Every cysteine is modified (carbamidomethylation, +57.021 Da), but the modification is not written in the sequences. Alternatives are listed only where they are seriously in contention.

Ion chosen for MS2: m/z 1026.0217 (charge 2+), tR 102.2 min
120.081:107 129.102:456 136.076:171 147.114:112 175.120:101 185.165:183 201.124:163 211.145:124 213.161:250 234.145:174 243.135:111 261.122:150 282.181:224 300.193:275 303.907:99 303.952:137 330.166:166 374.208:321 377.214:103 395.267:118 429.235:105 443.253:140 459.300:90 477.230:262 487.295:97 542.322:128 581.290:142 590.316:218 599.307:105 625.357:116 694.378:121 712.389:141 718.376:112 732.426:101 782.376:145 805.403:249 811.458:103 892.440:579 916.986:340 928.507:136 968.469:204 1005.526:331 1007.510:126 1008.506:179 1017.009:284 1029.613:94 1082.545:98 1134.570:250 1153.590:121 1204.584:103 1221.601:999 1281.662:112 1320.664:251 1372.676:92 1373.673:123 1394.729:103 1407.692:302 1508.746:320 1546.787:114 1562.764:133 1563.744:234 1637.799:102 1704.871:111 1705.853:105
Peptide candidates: {"SMKGTGTDEDALIEILTTR": "90%"}
Modified residues: none
Formula: C85H147N23O33S
Precursor mass error: +1.8 ppm
Backbone bonds with an ion: 6 of 18
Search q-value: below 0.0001
Taxon: Mus musculus
Measured neutral mass: 2050.029 Da
Residues whose order the peaks leave open: S1-M2, G4-T5, G6-I13, E14-L16
Labelled peaks: {"y_1": 175.120, "y_3": 377.214, "y_6": 732.426, "y_17++": 916.986, "prec-H2O++": 1017.009, "y_14": 1546.787, "y_16": 1704.871}

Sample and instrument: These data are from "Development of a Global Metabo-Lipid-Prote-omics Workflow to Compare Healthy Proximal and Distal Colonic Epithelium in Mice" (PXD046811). Sample from Mus musculus. Experimental condition: genotype: wild type; health: healthy. The peptides result from digestion with trypsin. Instrument: Q Exactive HF-X; fragmentation: HCD.